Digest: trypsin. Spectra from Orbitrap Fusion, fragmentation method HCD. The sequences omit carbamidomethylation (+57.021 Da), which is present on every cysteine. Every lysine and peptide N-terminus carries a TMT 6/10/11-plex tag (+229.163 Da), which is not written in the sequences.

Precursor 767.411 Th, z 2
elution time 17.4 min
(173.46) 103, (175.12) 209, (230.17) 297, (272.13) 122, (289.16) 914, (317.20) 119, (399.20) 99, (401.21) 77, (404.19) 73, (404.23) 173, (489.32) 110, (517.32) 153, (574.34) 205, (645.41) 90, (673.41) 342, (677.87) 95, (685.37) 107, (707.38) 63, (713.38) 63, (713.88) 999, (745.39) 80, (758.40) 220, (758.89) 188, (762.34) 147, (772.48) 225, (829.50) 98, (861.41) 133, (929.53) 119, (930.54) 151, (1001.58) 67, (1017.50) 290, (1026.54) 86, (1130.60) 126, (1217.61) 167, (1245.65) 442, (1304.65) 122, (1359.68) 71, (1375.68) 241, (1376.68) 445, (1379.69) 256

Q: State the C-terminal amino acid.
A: It is arginine (R).

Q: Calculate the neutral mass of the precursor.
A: It comes to 1532.807 Da, via (m/z − 1.00728) × 2.

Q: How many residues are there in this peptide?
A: 13 amino acid residues.

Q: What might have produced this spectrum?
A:
1. SSIGVVGTAEDNR, probability 0.99

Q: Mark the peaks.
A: y1 (175.12), cleaved tag (230.17), y2-NH3 (272.13), y2 (289.16), b1 (317.20), y3 (404.19), b2 (404.23), a3 (489.32), b3 (517.32), b4 (574.34), a5 (645.41), b5 (673.41), prec-H2O++ (758.40), prec-NH3++ (758.89), y7 (762.34), b6 (772.48), b7 (829.50), y8 (861.41), b8 (930.54), b9 (1001.58), y10 (1017.50), y12 (1217.61), b11 (1245.65)